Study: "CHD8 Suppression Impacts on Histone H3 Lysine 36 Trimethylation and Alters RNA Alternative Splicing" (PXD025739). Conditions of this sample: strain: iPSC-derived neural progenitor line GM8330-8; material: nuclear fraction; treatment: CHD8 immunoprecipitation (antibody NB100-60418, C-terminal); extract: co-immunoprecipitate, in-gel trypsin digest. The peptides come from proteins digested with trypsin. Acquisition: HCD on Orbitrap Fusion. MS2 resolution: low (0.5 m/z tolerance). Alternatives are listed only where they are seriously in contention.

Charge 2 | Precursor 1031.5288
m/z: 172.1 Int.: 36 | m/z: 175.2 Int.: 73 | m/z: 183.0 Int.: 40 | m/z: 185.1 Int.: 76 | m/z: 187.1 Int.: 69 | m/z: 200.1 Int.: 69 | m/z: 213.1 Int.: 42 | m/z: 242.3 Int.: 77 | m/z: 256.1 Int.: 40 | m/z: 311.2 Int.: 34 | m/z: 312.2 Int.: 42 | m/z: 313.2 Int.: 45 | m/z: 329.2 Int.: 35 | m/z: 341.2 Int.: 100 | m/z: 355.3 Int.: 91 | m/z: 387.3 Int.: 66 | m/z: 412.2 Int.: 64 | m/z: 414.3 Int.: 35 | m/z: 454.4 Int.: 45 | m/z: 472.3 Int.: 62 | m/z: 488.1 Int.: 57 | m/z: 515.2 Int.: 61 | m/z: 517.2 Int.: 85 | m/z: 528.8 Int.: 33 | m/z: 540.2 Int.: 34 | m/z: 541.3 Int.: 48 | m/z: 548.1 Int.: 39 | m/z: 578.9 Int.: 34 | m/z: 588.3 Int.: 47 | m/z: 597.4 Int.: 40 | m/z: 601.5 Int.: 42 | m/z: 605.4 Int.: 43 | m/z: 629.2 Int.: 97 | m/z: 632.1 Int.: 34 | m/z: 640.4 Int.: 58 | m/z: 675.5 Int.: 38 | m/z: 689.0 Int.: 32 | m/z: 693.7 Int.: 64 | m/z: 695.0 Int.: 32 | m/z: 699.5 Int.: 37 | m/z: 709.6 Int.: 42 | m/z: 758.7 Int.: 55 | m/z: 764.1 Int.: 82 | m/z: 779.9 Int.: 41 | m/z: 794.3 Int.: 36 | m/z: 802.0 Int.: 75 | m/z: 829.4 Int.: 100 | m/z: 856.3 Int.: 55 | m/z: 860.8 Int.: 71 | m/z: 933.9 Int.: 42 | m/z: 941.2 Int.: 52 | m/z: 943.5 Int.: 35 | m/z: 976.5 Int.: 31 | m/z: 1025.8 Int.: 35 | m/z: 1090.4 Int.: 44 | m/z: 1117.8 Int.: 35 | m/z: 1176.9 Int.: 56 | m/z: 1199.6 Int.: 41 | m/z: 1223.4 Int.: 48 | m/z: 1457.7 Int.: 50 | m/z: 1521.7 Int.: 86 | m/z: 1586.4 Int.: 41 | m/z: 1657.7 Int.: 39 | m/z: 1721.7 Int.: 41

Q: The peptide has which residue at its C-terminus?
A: R = arginine.

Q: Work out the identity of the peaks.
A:
829.4 y7
341.2 b3
629.2 y5
1521.7 y14
185.1 a2
175.2 y1
387.3 y3
412.2 b4
541.3 b5
313.2 a3
213.1 b2
1721.7 y16

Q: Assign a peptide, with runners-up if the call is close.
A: VIQAEGSNSSM[+15.9949]LAEIEVLR
Assignment confidence: firm

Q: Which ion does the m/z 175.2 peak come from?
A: For m/z 175.2, the assignment is y1: the last residue (R), charge 1+.

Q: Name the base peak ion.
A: Ion: y7. m/z: 829.4. Corresponds to the last 7 residues (AEIEVLR), charge 1+.